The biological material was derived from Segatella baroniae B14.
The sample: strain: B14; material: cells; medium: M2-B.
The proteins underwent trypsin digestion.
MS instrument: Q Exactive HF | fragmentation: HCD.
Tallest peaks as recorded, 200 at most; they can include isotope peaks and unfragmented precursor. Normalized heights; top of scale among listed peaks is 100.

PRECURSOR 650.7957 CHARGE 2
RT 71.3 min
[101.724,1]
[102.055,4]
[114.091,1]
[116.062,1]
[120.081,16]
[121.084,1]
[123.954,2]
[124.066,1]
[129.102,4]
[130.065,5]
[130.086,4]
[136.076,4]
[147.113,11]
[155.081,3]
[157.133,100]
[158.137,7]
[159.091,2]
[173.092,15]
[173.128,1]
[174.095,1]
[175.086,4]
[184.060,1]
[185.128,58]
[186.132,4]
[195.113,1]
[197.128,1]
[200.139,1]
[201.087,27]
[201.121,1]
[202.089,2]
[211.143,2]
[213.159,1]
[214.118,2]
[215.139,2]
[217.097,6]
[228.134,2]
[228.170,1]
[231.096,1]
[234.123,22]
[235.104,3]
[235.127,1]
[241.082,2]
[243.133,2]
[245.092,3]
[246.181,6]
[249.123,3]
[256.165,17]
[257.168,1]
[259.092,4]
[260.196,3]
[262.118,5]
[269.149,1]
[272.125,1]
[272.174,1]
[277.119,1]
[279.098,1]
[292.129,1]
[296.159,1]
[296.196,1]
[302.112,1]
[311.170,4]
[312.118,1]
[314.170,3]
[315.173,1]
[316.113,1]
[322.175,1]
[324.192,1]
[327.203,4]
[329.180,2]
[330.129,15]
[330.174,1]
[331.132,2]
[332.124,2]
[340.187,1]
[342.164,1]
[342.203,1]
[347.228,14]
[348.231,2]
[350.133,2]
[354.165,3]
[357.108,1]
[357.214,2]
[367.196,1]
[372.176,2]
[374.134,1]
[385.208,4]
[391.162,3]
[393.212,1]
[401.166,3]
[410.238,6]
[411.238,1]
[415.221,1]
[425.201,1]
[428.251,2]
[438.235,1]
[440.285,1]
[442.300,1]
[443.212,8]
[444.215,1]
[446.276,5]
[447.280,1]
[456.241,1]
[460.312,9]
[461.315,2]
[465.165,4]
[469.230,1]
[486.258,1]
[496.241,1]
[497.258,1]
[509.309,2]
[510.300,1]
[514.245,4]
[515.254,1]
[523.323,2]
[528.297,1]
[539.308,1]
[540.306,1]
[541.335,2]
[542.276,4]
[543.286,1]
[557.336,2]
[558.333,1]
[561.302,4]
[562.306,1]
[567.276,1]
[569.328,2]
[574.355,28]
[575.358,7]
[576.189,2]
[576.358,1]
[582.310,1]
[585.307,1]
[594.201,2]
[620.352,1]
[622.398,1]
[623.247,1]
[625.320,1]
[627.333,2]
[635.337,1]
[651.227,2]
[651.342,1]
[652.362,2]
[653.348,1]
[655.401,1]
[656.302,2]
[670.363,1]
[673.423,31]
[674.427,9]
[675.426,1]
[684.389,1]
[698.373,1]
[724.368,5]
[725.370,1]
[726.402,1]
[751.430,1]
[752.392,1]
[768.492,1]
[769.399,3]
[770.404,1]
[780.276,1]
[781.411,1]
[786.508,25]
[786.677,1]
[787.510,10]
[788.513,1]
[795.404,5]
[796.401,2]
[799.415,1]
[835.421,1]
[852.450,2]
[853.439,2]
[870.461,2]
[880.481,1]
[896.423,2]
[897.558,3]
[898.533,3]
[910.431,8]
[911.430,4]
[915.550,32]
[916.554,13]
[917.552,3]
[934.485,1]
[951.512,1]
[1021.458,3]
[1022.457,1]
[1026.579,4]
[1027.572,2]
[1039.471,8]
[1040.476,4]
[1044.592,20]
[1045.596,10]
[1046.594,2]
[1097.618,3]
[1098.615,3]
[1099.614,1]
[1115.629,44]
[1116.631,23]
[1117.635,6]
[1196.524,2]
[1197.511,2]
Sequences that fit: {"NFEDAYDWIK": "99%"}
PTMs: none
Elemental formula: C61H81N13O19
Precursor error: -0.2 ppm
Share of listed intensity explained: 15%
Backbone bonds with an ion: 8 of 9
Protein match: Beta-galactosidase (PBR_1723, D8DW02)
Protein's organism: Segatella baroniae
Order not shown by the fragments: N1-F2
Ion assignments: y1 147.113, y2 260.196, y3 446.276, y4 561.302, y5 724.368, y6 795.404, y7 910.431, y8 1039.471, b2 262.118, b3 391.162, y1-H2O 129.102, y1-NH3 130.086, y4-H2O 543.286, y8-H2O 1021.458, b2-NH3 245.092, b3-NH3 374.134, a2 234.123, Imm-E 102.055, Imm-F 120.081, Imm-Y 136.076, Imm-W 159.091, Imm-F 13C 121.084, a2 13C 235.127, y3 13C 447.280, y4 13C 562.306, y5 13C 725.370, y6 13C 796.401, y7 13C 911.430, y8-H2O 13C 1022.457, y8 13C 1040.476